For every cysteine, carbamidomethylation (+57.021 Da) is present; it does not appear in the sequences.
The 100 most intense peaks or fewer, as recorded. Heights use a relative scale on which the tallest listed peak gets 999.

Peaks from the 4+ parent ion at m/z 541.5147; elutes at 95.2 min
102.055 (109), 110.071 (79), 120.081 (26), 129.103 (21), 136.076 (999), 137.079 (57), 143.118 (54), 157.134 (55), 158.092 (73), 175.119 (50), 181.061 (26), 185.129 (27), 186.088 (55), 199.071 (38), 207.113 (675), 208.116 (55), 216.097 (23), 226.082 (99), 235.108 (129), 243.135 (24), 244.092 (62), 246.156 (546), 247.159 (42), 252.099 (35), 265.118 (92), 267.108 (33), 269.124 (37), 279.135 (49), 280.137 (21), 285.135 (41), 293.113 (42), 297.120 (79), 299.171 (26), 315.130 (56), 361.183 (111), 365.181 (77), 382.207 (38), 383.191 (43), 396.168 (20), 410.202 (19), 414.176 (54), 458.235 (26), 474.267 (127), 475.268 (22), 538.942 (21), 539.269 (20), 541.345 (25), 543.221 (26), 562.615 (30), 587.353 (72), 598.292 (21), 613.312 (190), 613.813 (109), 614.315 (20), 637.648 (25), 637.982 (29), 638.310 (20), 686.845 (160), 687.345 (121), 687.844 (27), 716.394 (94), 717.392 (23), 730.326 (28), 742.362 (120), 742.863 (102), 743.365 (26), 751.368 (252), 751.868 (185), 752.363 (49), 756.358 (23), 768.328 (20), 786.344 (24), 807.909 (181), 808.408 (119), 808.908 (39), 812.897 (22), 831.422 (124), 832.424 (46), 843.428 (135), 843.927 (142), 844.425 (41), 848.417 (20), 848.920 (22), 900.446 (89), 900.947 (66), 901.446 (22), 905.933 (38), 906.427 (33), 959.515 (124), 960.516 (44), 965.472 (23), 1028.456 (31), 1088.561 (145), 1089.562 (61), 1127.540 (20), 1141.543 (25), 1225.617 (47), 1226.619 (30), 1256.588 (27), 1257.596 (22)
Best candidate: AYENAIEFHEKDELLDAR - very strong
Chemical formula: C95H143N25O33; Calculated mass: 2162.0280 Da; Backbone bonds with an ion: 16 of 17; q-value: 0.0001; Protein's organism: Saccharomyces cerevisiae; Observed mass: 2162.030 Da
Peaks accounted for: 102.055 [immonium E] | 110.071 [immonium H] | 120.081 [immonium F] | 136.076 [immonium Y] | 137.079 [immonium Y iso1] | 157.134 [AI-CO internal] | 158.092 [y1-NH3] | 175.119 [y1] | 185.129 [AI internal] | 186.088 [NA internal] | 207.113 [a2] | 208.116 [a2 iso1] | 216.097 [EN-CO internal] | 226.082 [EN-H2O internal] | 235.108 [b2] | 243.135 [IE internal] | 244.092 [EN internal] | 246.156 [y2] | 247.159 [y2 iso1] | 265.118 [YE-CO internal] | 267.108 [HE internal] | 285.135 [FH internal] | 293.113 [YE internal] | 297.120 [ENA-H2O internal] | 299.171 [NAI internal] | 315.130 [ENA internal] | 361.183 [y3] | 396.168 [EFH-H2O internal] | 414.176 [EFH internal] | 458.235 [y11³⁺] | 474.267 [y4] | 475.268 [y4 iso1] | 538.942 [y13³⁺] | 543.221 [EFHE internal] | 562.615 [y14³⁺] | 587.353 [y5] | 613.312 [y10²⁺] | 613.813 [y10²⁺ iso1] | 614.315 [y10²⁺ iso2] | 686.845 [y11²⁺] | 687.345 [y11²⁺ iso1] | 687.844 [y11²⁺ iso2] | 716.394 [y6] | 717.392 [y6 iso1] | 742.362 [y12-H2O²⁺] | 742.863 [y12-H2O²⁺ iso1] | 743.365 [y12-H2O²⁺ iso2] | 751.368 [y12²⁺] | 751.868 [y12²⁺ iso1] | 752.363 [y12²⁺ iso2] | 807.909 [y13²⁺] | 808.408 [y13²⁺ iso1] | 808.908 [y13²⁺ iso2] | 831.422 [y7] | 832.424 [y7 iso1] | 843.428 [y14²⁺] | 843.927 [y14²⁺ iso1] | 844.425 [y14²⁺ iso2] | 900.446 [y15²⁺] | 900.947 [y15²⁺ iso1] | 901.446 [y15²⁺ iso2] | 959.515 [y8] | 960.516 [y8 iso1] | 1088.561 [y9] | 1089.562 [y9 iso1] | 1225.617 [y10] | 1226.619 [y10 iso1]

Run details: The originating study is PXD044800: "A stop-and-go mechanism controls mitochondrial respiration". The analysed material came from Saccharomyces cerevisiae. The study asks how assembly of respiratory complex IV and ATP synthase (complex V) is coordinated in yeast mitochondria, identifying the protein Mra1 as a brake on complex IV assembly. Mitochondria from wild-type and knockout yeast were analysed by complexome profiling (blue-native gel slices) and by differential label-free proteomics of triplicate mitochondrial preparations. Sample details: material: mitochondria. Protease used: trypsin. Acquired on Orbitrap Exploris 480.